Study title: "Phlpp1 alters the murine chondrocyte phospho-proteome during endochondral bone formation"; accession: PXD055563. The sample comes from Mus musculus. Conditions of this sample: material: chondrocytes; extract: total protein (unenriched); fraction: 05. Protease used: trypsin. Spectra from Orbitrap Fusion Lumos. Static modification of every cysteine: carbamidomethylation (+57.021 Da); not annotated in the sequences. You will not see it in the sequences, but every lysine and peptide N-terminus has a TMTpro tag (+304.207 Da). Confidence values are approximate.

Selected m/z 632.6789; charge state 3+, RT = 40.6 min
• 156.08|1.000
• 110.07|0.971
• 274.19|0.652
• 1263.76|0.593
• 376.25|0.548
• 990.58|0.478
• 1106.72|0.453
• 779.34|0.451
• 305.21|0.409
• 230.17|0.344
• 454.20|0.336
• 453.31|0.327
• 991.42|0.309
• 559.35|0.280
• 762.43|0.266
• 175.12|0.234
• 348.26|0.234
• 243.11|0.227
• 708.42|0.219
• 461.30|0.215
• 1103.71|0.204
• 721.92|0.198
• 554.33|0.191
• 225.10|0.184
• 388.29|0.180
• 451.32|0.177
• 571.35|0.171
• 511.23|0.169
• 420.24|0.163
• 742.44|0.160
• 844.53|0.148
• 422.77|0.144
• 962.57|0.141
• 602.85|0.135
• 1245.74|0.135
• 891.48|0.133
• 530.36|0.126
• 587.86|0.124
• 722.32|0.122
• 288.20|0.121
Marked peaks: 156.08 (y1 +H), 243.11 (y2 +S), 454.20 (y5 +PGG), 511.23 (y6 +G), 722.32 (y9 +PGG), 779.34 (y10 +G), 991.42 (y12 +PD), 376.25 (b1 +A), 453.31 (b3++ +PK), 559.35 (b5++ +PD), 587.86 (b6++ +G), 721.92 (b10++), 225.10 (y2-H2O), 348.26 (a1), 530.36 (internal PK), 742.44 (internal PKPD), 110.07 (immonium H), 305.21 (tag ion)
Best match: APKPDGPGGGPGGSH
Posterior probability: 99%
Alternatives: nothing close
Elemental formula: C70[13C]14H132N20[15N]4O25
Calculated mass: 1895.0147 Da
Bond coverage: 8 of 14
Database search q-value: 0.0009
Neutral mass: 1895.015 Da
Specificity: one end was not made by the enzyme
Order taken from the database: P2-K3, P4-D5, P7-G9, P11-G13